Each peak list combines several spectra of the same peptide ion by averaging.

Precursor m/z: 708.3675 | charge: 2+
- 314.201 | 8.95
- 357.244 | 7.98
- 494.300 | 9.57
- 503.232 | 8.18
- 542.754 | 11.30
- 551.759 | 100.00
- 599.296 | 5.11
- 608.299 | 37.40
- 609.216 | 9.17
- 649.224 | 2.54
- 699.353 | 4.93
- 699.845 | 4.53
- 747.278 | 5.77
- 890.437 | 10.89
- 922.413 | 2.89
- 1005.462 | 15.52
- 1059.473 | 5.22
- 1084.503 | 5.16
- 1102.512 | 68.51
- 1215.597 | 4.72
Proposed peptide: SILPN(deam)GSHDHPLK - confident, 99%
Chemical formula: C62H98N18O20; Monoisotopic mass: 1414.7205 Da; Matched intensity: 97%; Order not shown by the fragments: S1-I2, G6-D9, P11-K13
Peaks accounted for: 357.244 -> y3 | 494.300 -> y4 | 890.437 -> y8 | 1005.462 -> y9 | 503.232 -> y9++ | 1102.512 -> y10 | 551.759 -> y10++ | 1215.597 -> y11 | 608.299 -> y11++ | 314.201 -> b3 | 922.413 -> b9 | 1059.473 -> b10 | 1084.503 -> y10-H2O | 542.754 -> y10-H2O++ | 599.296 -> y11-H2O++ | 699.353 -> precursor-H2O++ | 699.845 -> precursor-NH3++ | 609.216 -> PN(deam)GSHD internal

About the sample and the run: Material from Zea mays was analysed. Ions fragmented via CID.